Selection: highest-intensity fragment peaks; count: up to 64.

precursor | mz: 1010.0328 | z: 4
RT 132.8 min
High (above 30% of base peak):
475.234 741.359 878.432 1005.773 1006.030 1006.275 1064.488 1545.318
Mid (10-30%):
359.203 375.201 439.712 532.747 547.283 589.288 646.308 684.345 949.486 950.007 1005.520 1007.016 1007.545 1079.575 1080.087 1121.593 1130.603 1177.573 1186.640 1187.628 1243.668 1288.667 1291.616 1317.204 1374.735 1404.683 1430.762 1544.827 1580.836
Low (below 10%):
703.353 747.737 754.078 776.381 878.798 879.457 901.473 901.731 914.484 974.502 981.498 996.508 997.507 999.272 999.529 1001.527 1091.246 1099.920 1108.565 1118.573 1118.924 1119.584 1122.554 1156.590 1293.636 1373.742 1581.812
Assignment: GTFEETVPRAPRVSVSLALFTLNFLNIDAHGHTAAER 90%
Calculated monoisotopic mass: 4036.0919 Da | Matched intensity: 66% | Measured neutral mass: 4036.102 Da
Ion assignments: y3 375.201, y8 2+ 439.712, y9 2+ 475.234, y10 2+ 532.747, y5 547.283, y11 2+ 589.288, y12 2+ 646.308, y6 684.345, y7 741.359, y14 2+ 776.381, y8 878.432, parent-H2O 4+ 1005.520, parent-NH3 4+ 1005.773, parent-NH3 4+ isotope 1006.030, parent-NH3 4+ 2nd isotope 1006.275, y28 3+ 1007.545, y10 1064.488, b20 2+ 1079.575, b31 3+ 1118.573, b21-NH3 2+ 1121.593, y11 1177.573, b22 2+ 1186.640, b23 2+ 1243.668, y12 1291.616, b24 2+ 1317.204, b25 2+ 1373.742, y13 1404.683, b26 2+ 1430.762, b28 2+ 1544.827, b28 2+ isotope 1545.318

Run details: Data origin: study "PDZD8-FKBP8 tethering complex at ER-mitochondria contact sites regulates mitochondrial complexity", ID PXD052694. The sample was obtained from Mus musculus. Sample conditions: strain: Neuro2a; material: cells; genotype: Pdzd8-V5-TurboID knock-in; treatment: biotin; dose: 50 µM; time: 30 min; medium: DMEM complete; extract: streptavidin-enriched biotinylated peptides. Proteins were digested with trypsin. Spectrometer: Q Exactive.